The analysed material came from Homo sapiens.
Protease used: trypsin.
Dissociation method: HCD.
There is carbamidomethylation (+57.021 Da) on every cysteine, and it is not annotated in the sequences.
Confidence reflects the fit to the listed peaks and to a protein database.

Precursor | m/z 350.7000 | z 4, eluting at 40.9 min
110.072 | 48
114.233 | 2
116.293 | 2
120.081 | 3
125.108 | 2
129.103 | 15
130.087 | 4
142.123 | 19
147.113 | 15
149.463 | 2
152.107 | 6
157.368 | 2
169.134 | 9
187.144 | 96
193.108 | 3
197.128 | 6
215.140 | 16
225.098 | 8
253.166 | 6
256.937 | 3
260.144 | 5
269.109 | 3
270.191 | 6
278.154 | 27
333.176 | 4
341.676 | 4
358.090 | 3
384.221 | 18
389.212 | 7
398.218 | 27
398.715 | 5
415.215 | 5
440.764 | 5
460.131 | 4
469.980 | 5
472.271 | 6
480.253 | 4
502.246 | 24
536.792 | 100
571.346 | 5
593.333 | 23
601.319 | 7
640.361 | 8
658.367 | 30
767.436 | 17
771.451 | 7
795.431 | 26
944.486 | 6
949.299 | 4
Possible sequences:
1) LTILRMAVSHMK 90%
Modifications: none
Chemical formula: C61H110N18O15S2
Calculated monoisotopic mass: 1398.7839 Da
Error: -9.3 ppm
Cleavages seen: 8 of 11
Order not shown by the fragments: L1-T2, R5-A7
Labelled peaks:
110.072	H immonium
129.103	y1-H2O
130.087	y1-NH3
147.113	y1
187.144	a2
197.128	b2-H2O
215.140	b2
225.098	int(SH)
260.144	y2-H2O
269.109	int(HM)
270.191	int(LR)
278.154	y2
415.215	y3
472.271	int(LRMA)
480.253	y8^2
502.246	y4
536.792	y9^2
593.333	y10^2
601.319	y5